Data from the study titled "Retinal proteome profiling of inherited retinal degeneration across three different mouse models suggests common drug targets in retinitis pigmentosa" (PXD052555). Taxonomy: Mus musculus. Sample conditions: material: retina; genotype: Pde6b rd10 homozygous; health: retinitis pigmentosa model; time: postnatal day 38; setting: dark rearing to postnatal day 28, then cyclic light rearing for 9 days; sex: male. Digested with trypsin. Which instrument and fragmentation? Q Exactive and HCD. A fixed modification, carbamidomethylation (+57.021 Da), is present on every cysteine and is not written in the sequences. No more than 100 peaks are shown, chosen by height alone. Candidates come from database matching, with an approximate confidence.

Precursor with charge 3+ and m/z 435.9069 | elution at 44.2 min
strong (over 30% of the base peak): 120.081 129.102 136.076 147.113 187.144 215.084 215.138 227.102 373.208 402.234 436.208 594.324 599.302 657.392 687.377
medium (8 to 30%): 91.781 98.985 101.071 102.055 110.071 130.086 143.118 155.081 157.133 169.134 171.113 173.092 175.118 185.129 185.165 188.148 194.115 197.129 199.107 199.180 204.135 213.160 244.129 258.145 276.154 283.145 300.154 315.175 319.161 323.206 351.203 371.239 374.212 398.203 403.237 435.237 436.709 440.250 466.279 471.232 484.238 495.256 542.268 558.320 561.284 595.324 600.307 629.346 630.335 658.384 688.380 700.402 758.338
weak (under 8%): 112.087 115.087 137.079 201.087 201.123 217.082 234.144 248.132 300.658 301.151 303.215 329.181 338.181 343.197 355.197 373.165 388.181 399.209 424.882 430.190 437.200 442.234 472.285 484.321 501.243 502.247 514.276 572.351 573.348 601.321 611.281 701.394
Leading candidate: KDPGPVIPEPEK (confidence 0.99)
Mods: none
Error: +1.0 ppm
Backbone bonds with an ion: 8 of 11
Fragment matches:
y1 +K 147.113
y2 +E 276.154
y3 +P 373.208
y5 +PE 599.302
y5++ 300.154
b2 +KD 244.129
b4 +PG 398.203
b5 +P 495.256
b5++ 248.132
b6 +V 594.324
y1-H2O 129.102
y1-NH3 130.086
y2-H2O 258.145
y3-H2O 355.197
y4-H2O 484.238
b2-NH3 227.102
int PGPV 351.203
Imm-E 102.055
y5++ iso1 300.658
y3 iso1 374.212
b4 iso1 399.209
b6 iso1 595.324
y5 iso1 600.307